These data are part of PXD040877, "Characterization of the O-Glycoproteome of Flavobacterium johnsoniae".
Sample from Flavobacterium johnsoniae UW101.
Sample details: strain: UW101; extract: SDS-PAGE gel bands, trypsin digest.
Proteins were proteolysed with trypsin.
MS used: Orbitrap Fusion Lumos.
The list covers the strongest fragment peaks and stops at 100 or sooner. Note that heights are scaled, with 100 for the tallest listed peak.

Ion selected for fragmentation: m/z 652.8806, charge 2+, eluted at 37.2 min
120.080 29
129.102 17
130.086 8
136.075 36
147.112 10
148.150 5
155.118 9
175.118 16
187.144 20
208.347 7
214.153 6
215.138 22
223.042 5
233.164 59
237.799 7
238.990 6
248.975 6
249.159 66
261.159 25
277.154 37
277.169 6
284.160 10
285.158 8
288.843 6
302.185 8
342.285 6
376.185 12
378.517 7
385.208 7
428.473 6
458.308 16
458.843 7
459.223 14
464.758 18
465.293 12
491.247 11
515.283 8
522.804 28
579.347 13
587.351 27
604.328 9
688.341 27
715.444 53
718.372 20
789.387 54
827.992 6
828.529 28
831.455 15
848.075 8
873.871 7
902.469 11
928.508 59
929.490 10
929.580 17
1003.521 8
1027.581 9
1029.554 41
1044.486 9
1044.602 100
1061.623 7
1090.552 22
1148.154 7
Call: FIDTLKEGLLR
ID confidence: 0.99
PTMs: none | Mass error: -2.6 ppm | Matched intensity: 40% | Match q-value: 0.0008 | Measured neutral mass: 1303.747 Da | Residues the ladder does not order: G8-L10
Fragment matches: 175.118: y1, 458.308: y4, 587.351: y5, 715.444: y6, 828.529: y7, 929.580: y8, 465.293: y8++, 1044.602: y9, 522.804: y9++, 579.347: y10++, 261.159: b2, 376.185: b3, 1027.581: y9-NH3, 459.223: b4-H2O, 233.164: a2, 120.080: F immonium
Probable co-eluting peptide: YLTPLNIETNK, charge 2, m/z 653.35; its peaks: 147.112: y1, 277.154: b2, 491.247: y4, 604.328: y5, 718.372: y6, 831.455: y7, 928.508: y8, 1029.554: y9